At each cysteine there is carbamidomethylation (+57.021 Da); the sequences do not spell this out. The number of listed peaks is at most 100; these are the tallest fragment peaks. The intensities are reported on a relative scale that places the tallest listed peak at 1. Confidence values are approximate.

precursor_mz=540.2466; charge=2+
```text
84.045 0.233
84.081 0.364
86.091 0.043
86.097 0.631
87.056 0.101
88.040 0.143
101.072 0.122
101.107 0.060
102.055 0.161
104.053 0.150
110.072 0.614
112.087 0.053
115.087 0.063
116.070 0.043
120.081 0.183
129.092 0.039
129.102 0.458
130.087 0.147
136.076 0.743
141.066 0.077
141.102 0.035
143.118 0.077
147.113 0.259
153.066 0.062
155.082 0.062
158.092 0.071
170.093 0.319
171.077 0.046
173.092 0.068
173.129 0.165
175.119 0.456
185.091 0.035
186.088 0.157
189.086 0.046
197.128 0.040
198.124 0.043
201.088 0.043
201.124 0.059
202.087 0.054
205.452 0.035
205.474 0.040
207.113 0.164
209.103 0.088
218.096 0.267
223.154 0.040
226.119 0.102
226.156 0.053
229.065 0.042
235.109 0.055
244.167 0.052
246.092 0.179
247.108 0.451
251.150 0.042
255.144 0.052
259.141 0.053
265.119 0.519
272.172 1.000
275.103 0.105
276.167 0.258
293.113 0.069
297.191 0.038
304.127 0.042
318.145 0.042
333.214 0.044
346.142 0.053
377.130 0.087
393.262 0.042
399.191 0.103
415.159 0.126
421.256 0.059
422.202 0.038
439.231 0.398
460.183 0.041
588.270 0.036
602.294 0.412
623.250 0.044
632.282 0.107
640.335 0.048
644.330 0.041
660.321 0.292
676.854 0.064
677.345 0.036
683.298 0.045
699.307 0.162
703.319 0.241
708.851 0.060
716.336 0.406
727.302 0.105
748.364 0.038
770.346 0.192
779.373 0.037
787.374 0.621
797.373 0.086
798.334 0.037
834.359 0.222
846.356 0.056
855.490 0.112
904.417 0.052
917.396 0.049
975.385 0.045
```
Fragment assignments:
175.119 → y1 +R
276.167 → y2 +T
439.231 → y3 +Y
602.294 → y4 +Y
716.336 → y5 +N
787.374 → y6 +A
293.113 → b2 +EY
158.092 → y1-NH3
259.141 → y2-NH3
422.202 → y3-NH3
699.307 → y5-NH3
770.346 → y6-NH3
275.103 → b2-H2O
346.142 → b3-H2O
460.183 → b4-H2O
623.250 → b5-H2O
102.055 → a1
265.119 → a2
84.045 → imm(E-H2O)
87.056 → imm(N)
112.087 → imm(R-NH3)
136.076 → imm(Y)
ID: EYANYYTR
Certainty: very high, 99%
Mass error: +6.2 ppm; Share of listed intensity explained: 35%; Backbone bonds with an ion: 6 of 7; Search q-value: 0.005; Species: Homo sapiens; Neutral mass: 1078.479 Da; Termini: one end was not made by the enzyme; Order not fixed by the main ion series: E1-Y2

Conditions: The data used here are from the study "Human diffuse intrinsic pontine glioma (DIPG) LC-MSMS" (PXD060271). The sample analysed here came from Homo sapiens. Sample conditions: material: cells; extract: anti-Flag immunoprecipitation. Protein cleavage by trypsin. Fragment spectra were generated by HCD and measured on Q Exactive HF.